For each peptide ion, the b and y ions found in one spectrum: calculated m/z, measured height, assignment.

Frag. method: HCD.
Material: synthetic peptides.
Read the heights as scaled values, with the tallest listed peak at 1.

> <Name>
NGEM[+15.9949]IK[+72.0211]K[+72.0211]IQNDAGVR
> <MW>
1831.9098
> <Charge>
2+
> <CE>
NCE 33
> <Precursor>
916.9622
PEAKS
1072.5746 1.00 = y9
1272.6907 0.91 = y10
872.4584 0.81 = y8
759.3744 0.70 = y7
402.2459 0.37 = y4
448.1497 0.33 = b4
1385.7747 0.31 = y11
631.3158 0.28 = y6
175.1190 0.23 = y1
301.1143 0.22 = b3
517.2729 0.12 = y5
331.2088 0.12 = y3
172.0717 0.11 = b2
561.2337 0.08 = b5
761.3498 0.05 = b6
1532.8101 0.05 = y12
961.4659 0.05 = b7
636.8489 0.04 = y10++
274.1874 0.03 = y2
1074.5499 0.02 = b8
$$$$

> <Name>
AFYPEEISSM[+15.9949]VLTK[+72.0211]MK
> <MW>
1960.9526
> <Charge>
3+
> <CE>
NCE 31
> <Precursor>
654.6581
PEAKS
579.3171 1.00 = y4
692.4011 0.82 = y5
147.1128 0.44 = y1
791.4695 0.41 = y6
278.1533 0.35 = y2
478.2694 0.28 = y3
1112.5690 0.21 = y9
1025.5370 0.16 = y8
938.5049 0.13 = y7
219.1128 0.08 = b2
469.7561 0.05 = y7++
613.3301 0.04 = y10++
346.7042 0.04 = y5++
608.2715 0.01 = b5
382.1761 0.01 = b3
$$$$

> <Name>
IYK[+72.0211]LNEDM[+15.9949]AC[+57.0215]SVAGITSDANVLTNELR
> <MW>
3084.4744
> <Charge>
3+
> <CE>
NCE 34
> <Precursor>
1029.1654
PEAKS
1029.5687 1.00 = y9
1332.6754 0.37 = y12
175.1190 0.25 = y1
1231.6277 0.23 = y11
477.2708 0.22 = b3
745.4203 0.20 = y6
288.2030 0.19 = y2
1502.7809 0.18 = y14
632.3362 0.17 = y5
548.2550 0.13 = b8++
1573.8180 0.11 = y15
1144.5957 0.11 = y10
958.5316 0.11 = y8
531.2885 0.08 = y4
1166.5398 0.07 = b9
583.7736 0.07 = b9++
844.4887 0.06 = y7
590.3548 0.06 = b4
948.4673 0.05 = b7
1095.5027 0.05 = b8
1445.7594 0.04 = y13
277.1547 0.03 = b2
$$$$

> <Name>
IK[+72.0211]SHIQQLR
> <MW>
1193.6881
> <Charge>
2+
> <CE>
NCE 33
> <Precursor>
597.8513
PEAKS
881.4952 1.00 = y7
541.3093 0.48 = y8++
657.4042 0.28 = y5
544.3202 0.28 = y4
441.2512 0.26 = y7++
794.4631 0.23 = y6
397.7352 0.22 = y6++
314.2074 0.18 = b2
175.1190 0.12 = y1
1081.6113 0.11 = y8
401.2395 0.09 = b3
538.2984 0.08 = b4
416.2616 0.07 = y3
288.2030 0.04 = y2
651.3824 0.04 = b5
907.4996 0.04 = b7
779.4410 0.02 = b6
1020.5837 0.02 = b8
454.2534 0.02 = b7++
$$$$

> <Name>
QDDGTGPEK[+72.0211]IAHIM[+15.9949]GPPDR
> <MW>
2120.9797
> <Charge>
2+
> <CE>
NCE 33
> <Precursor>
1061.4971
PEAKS
175.1190 1.00 = y1
1009.4884 0.77 = y9
484.2514 0.66 = y4
541.2729 0.66 = y5
938.4512 0.54 = y8
803.4063 0.49 = y14++
688.3083 0.49 = y6
882.4409 0.28 = y16++
801.3923 0.27 = y7
1122.5724 0.25 = y10
1321.6019 0.17 = b12
939.9543 0.17 = y17++
800.3057 0.13 = b8
$$$$